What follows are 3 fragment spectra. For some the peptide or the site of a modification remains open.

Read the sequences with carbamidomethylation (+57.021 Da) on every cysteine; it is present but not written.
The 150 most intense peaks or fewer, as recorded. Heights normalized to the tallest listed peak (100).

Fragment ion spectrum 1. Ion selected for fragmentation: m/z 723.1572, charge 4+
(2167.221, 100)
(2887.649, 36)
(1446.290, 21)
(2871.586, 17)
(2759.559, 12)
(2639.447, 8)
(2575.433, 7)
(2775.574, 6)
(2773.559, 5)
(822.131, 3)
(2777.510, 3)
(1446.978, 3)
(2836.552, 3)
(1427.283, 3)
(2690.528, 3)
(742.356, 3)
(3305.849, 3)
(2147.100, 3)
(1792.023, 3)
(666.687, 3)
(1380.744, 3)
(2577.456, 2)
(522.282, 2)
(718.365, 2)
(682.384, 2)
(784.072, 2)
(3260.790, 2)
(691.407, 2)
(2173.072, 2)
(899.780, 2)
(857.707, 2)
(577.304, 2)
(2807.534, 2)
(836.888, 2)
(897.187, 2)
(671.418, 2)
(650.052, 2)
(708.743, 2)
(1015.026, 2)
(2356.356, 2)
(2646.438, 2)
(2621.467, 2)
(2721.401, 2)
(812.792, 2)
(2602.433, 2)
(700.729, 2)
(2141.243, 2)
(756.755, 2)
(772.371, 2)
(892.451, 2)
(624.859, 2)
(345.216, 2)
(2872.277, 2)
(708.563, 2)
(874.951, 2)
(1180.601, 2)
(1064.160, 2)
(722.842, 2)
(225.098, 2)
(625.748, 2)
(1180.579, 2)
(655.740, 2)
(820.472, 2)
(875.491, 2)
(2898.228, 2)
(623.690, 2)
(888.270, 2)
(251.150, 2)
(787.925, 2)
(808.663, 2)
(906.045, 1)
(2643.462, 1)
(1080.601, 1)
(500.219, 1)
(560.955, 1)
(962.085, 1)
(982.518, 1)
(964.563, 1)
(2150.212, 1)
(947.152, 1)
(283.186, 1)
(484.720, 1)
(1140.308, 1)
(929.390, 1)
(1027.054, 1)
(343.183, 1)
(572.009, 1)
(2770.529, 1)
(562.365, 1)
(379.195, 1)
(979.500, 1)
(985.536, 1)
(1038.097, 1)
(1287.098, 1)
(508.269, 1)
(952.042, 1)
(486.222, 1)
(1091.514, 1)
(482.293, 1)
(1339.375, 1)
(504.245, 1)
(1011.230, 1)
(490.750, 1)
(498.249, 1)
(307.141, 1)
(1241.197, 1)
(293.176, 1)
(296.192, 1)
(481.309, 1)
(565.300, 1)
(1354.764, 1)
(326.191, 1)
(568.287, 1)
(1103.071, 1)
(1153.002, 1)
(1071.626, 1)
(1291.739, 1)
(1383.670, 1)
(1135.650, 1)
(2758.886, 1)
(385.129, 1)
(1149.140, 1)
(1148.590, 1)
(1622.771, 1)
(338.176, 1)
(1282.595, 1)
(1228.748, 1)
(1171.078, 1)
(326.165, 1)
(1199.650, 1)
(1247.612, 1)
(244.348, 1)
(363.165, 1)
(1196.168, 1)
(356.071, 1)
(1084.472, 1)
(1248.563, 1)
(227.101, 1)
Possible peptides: none found

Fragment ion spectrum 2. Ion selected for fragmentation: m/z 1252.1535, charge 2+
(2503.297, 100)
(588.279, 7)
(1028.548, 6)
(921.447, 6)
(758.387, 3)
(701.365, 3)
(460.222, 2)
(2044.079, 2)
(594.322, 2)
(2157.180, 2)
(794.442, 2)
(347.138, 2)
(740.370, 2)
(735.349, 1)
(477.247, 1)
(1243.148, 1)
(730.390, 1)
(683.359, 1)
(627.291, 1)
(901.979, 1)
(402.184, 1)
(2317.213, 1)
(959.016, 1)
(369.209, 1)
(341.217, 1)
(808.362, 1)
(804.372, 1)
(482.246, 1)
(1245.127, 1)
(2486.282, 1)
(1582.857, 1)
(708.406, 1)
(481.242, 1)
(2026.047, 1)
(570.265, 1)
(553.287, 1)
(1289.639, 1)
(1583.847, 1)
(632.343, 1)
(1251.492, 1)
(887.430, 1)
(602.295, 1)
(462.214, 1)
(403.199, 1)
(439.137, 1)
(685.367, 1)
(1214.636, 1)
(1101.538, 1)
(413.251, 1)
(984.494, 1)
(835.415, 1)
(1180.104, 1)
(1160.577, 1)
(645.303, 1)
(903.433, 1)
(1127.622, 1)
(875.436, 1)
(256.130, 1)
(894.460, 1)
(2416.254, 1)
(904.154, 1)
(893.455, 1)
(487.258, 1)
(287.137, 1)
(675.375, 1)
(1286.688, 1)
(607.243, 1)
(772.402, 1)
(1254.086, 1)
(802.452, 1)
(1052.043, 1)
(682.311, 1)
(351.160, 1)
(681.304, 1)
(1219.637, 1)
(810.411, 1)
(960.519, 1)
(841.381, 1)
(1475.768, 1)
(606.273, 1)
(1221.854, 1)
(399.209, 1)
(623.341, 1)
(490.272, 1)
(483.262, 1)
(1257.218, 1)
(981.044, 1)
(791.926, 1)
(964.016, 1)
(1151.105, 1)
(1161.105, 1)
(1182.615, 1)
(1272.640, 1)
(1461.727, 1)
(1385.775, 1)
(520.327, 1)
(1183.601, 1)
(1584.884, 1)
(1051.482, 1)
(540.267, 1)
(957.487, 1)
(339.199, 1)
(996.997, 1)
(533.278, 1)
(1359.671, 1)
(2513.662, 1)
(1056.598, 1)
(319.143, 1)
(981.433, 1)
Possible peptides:
#1 SVCLQIGYPTVASVPHSIINGYK [0.90]
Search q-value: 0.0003; Protein: Large ribosomal subunit protein uL10 (Rplp0, P14869); Protein positions: 224-246; Taxon: Mus musculus
Ions assigned: 319.143 [a3], 341.217 [internal IIN], 347.138 [b3], 460.222 [b4], 481.242 [y4], 570.265 [b5-18], 588.279 [b5], 594.322 [y5], 683.359 [b6-18], 701.365 [b6], 730.390 [a7], 740.370 [b7-18], 758.387 [b7], 791.926 [y15^2+], 794.442 [y7], 893.455 [y17-17^2+], 901.979 [y17^2+], 903.433 [b8-18], 921.447 [b8], 1028.548 [y9], 1101.538 [b10-18], 1127.622 [y10], 1214.636 [y11], 1243.148 [precursor-18^2+], 1272.640 [b12-17], 1289.639 [b12], 1359.671 [b13-17], 1475.768 [b14], 1582.857 [y15], 1583.847 [y15 13C], 2044.079 [y19], 2157.180 [y20], 2317.213 [y21], 2416.254 [y22], 2503.297 [precursor]

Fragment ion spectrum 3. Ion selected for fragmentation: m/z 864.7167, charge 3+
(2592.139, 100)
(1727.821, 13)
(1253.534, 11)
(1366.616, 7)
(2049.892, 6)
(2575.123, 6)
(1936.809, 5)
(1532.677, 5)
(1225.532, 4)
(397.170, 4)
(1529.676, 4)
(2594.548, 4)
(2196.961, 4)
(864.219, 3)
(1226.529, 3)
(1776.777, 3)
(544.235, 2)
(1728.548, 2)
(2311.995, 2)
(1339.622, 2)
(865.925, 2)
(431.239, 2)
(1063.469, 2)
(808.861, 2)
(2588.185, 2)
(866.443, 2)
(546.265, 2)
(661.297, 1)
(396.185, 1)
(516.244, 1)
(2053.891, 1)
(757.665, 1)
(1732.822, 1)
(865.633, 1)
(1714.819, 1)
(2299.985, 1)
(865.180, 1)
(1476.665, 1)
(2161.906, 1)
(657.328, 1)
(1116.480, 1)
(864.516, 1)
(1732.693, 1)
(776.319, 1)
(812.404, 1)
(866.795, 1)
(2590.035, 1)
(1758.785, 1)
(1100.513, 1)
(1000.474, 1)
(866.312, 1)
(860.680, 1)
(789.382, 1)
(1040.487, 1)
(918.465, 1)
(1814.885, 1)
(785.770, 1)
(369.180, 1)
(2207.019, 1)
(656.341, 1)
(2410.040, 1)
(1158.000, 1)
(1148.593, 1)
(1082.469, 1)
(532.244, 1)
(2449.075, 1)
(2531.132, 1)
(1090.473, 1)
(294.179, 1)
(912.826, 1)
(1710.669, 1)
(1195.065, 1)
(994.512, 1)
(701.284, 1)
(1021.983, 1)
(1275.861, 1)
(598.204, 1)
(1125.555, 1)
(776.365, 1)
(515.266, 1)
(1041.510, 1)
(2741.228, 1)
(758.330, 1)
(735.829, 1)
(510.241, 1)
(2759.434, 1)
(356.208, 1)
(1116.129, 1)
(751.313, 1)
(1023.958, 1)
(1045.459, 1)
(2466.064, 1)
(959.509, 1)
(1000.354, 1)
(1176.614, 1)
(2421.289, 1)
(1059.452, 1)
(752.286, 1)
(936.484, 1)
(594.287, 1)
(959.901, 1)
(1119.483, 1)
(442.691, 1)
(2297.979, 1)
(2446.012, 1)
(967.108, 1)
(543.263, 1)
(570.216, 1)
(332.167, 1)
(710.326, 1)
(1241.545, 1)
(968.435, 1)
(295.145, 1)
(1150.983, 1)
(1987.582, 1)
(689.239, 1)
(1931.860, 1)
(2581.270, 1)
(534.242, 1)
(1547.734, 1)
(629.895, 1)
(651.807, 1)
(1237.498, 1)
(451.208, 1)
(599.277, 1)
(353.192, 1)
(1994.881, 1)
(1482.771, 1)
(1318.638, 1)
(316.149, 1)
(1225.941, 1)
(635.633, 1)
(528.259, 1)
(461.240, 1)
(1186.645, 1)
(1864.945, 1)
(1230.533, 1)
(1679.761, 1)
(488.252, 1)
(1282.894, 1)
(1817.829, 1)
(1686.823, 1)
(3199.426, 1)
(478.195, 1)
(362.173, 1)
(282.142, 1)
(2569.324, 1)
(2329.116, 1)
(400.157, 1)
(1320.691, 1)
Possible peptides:
#1 QAVDFLCNE(-h2o)GHIYSTVDDDHFK [0.55]
#2 QAVD(-h2o)FLCNEGHIYSTVDDDHFK [0.20]
The doubt is over which residue is modified.
Ions assigned, taking the likeliest candidate: 282.142 [b3-17], 294.179 [y2], 316.149 [internal TVD], 362.173 [internal VDF], 396.185 [b4-18], 397.170 [b4-17], 431.239 [y3], 528.259 [y4-18], 544.235 [b5-17], 546.265 [y4], 656.341 [b6-18], 657.328 [b6-17], 661.297 [y5], 776.319 [y6], 808.861 [b14^2+], 959.901 [y16^2+], 1045.459 [y9-18], 1059.452 [b9], 1063.469 [y9], 1116.480 [b10], 1225.532 [a11], 1226.529 [a11 13C], 1253.534 [b11], 1339.622 [y11], 1366.616 [b12], 1476.665 [y12], 1529.676 [b13], 1758.785 [y15], 1931.860 [b17], 2161.906 [b19], 2446.012 [b21], 2592.139 [precursor]

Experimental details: The sample was obtained from Mus musculus. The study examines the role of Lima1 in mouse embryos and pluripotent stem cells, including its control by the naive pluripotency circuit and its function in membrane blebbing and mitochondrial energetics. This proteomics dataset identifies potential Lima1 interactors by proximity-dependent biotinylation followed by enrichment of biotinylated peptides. Proximity-biotinylated lysates (1 mg) digested with LysC/trypsin; biotinylated peptides enriched with anti-biotin antibody beads; C18 Stage tips; nanoElute C18 90 min gradient; timsTOF Pro positive mode PASEF. Cleaved with trypsin. Spectra from timsTOF Pro. Fragment peaks have been charge-reduced to 1+ wherever their charge could be determined.